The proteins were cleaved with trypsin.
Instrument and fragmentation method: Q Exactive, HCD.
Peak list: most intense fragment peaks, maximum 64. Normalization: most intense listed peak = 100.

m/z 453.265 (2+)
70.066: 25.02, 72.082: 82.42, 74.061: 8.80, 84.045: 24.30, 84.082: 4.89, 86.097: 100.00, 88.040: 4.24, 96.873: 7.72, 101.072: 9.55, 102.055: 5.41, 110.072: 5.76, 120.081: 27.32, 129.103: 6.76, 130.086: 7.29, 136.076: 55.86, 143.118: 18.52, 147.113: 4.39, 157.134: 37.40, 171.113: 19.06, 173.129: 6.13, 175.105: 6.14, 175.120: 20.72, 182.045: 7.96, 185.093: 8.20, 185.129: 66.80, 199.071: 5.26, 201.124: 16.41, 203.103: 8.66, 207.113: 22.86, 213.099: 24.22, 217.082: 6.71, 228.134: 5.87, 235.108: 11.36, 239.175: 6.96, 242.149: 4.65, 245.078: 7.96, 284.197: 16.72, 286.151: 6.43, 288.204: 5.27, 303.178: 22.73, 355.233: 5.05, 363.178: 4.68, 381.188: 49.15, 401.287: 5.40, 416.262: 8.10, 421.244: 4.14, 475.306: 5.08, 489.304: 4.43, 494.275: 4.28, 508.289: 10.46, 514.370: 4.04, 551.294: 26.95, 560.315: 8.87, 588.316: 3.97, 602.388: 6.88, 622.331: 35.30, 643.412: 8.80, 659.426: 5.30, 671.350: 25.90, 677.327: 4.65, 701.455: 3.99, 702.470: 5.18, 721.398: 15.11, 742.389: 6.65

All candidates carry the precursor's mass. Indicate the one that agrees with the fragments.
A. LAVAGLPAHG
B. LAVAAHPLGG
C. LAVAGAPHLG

Pick A, LAVAGLPAHG.

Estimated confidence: 0.99
Annotated peaks:
* 86.10 = imm(L/I)
* 72.08 = imm(V)
* 185.13 = b2
* 381.19 = y4
* 157.13 = a2
* 622.33 = y7
* 551.29 = y6
* 70.07 = imm(P)
* 213.10 = y2
* 171.11 = internal AV
* 143.12 = internal AV-CO
* 284.20 = b3
* 721.40 = y8
* 228.13 = internal VAG
* 110.07 = imm(H)
* 355.23 = b4
* 363.18 = y4-H2O
* 242.15 = internal AVA
* 494.28 = y5